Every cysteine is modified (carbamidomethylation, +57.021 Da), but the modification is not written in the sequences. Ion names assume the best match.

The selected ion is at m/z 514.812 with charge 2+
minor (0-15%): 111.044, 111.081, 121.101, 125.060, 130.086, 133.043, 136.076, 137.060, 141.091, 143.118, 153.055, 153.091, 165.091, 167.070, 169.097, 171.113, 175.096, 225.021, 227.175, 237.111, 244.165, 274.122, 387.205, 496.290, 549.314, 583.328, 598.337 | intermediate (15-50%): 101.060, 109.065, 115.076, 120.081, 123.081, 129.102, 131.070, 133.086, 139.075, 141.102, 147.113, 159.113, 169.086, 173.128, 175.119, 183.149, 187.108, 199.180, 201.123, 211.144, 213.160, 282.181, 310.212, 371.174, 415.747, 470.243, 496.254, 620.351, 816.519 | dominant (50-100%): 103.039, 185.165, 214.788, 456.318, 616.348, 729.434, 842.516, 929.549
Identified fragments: y1-18 129.102, y1-17 130.086, imm C(cam) 133.043, y1 147.113, a2 159.113, b2-18 169.097, b2 187.108, b3-18 282.181, internal-PLV 310.212, internal-ICP 371.174, internal-LIC 387.205, y4 456.318, internal-CPLV 470.243, y5 616.348, y6 729.434, y7 842.516, y8 929.549
Best hit: VSLICPLVK (0.99)
PTMs: only the fixed ones | Matched intensity: 41% | Bond coverage: 6 of 8 | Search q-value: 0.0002 | Protein: E3 SUMO-protein ligase PIAS4 (PIAS4, Q8N2W9) | Position in protein: 322-330 | Taxon: Homo sapiens | Order taken from the database: P6-V8

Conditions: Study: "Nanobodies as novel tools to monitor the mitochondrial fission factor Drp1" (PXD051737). The origin of the sample is Homo sapiens. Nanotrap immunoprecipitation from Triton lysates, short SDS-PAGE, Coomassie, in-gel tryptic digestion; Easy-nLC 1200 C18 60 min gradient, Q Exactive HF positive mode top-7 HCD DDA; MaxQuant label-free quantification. Sample conditions: strain: U2OS; material: cell lysate pull-down (bound fraction); extract: nanotrap immunoprecipitation. Enzymatic digestion was performed using trypsin. Instrument used: Q Exactive HF. Note that fragments of known charge are reported as if singly charged.